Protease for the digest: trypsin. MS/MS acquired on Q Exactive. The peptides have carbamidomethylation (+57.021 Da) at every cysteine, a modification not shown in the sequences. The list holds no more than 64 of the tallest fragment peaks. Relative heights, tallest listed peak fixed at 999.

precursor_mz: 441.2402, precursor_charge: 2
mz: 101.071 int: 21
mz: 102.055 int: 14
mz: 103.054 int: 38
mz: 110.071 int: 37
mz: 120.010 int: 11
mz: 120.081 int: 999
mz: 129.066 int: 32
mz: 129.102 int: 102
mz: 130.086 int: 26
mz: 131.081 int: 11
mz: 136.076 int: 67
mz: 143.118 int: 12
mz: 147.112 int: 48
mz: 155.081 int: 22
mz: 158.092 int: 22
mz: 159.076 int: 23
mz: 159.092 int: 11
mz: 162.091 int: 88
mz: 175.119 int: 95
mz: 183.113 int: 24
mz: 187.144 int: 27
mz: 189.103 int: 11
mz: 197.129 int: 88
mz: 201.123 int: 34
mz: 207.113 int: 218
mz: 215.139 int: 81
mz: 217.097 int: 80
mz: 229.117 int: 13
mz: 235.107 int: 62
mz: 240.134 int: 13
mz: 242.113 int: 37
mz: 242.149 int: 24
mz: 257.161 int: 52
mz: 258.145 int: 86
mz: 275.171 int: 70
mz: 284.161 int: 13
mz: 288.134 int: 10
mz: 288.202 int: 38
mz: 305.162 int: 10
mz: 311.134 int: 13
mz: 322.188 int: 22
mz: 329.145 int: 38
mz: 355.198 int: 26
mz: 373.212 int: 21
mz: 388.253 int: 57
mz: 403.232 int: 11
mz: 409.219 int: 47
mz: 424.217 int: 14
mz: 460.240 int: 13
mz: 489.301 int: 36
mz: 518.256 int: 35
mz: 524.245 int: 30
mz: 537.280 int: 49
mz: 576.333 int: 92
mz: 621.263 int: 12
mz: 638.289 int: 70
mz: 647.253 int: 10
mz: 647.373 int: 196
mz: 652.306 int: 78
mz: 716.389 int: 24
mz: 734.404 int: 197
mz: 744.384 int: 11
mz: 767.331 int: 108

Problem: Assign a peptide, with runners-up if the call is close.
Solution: FSASTLQK (near certain)

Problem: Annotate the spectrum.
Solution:
ion	m/z
imm Q	101.071
imm F	120.081
y_1-H2O	129.102
y_1-NH3	130.086
int. SA-CO	131.081
y_1	147.112
int. SA	159.076
int. TL-CO	187.144
int. TL-H2O	197.129
a_2	207.113
int. TL	215.139
b_2-H2O	217.097
b_2	235.107
int. LQ	242.149
y_2-H2O	257.161
y_2-NH3	258.145
y_2	275.171
b_3-H2O	288.134
y_3	388.253
y_4	489.301
y_5	576.333
y_6	647.373
y_7-H2O	716.389
y_7	734.404